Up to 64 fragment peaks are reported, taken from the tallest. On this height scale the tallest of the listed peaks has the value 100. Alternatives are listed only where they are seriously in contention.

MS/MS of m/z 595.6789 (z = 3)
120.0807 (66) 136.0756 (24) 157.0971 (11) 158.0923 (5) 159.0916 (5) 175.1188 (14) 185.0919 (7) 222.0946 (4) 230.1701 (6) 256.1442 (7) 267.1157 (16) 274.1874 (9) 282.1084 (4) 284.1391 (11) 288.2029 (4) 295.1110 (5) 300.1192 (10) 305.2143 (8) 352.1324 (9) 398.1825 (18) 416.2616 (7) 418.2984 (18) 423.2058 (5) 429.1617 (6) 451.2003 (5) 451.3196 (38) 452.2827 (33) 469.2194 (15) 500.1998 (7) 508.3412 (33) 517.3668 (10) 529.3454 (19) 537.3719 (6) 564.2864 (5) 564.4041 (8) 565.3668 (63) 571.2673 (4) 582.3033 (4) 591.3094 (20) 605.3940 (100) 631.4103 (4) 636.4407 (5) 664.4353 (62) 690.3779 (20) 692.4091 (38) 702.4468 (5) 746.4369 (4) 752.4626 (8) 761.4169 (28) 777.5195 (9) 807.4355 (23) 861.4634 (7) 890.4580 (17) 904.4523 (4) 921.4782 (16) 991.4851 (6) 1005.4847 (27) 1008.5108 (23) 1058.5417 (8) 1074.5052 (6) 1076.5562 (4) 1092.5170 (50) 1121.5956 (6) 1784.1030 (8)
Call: (+304.21)-FIVLSNN(+0.98)YLQIR [very strong, 99%]
Molecular formula: C77[13C]7H134N18[15N]2O22
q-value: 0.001
Explained peaks: immonium F at 120.08 | immonium Y at 136.08 | y1-NH3 at 158.09 | y1 at 175.12 | y2 at 288.20 | whole tag at 305.21 | y3 at 416.26 | b1 at 452.28 | y4 at 529.35 | a2 at 537.37 | b2 at 565.37 | a3 at 636.44 | b3 at 664.44 | y5 at 692.41 | b4 at 777.52 | y6 at 807.44 | y7-NH3 at 904.45 | y7 at 921.48 | y8-NH3 at 991.49 | y8 at 1008.51 | y9 at 1121.60

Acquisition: The analysed material came from Rattus norvegicus. Protein cleavage by trypsin. For these measurements the instrument was Q Exactive HF.